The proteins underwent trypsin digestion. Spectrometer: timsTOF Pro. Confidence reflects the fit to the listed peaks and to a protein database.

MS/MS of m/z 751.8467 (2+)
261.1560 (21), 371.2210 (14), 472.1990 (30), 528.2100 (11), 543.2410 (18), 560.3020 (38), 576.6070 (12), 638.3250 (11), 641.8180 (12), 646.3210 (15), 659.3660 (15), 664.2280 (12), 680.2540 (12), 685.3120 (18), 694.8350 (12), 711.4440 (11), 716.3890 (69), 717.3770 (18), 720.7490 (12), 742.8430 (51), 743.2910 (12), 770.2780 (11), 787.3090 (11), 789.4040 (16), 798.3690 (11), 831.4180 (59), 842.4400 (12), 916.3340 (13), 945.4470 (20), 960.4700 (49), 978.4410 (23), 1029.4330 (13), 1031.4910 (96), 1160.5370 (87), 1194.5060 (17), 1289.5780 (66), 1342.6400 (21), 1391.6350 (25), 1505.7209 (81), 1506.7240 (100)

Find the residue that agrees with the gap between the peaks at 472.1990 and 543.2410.
Taking the difference yields 71.0420, in agreement with alanine (A), residue mass 71.0371.

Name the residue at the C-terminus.
K = lysine.

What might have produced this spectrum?
NVEEAEDGVDALNK
Assignment confidence: near certain, 99%

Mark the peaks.
261.16 [y(2)] | 560.30 [y(5)] | 659.37 [y(6)] | 716.39 [y(7)] | 831.42 [y(8)] | 960.47 [y(9)] | 1031.49 [y(10)] | 1160.54 [y(11)] | 1289.58 [y(12)] | 694.84 [y(13)(2+)] | 472.20 [b(4)] | 543.24 [b(5)] | 787.31 [b(7)] | 770.28 [b(7)-NH3] | 742.84 [precursor-H2O(2+)]

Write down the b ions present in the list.
b4, b5 and b7.

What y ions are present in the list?
y2, y5, y6, y7, y8, y9, y10, y11, y12 and y13.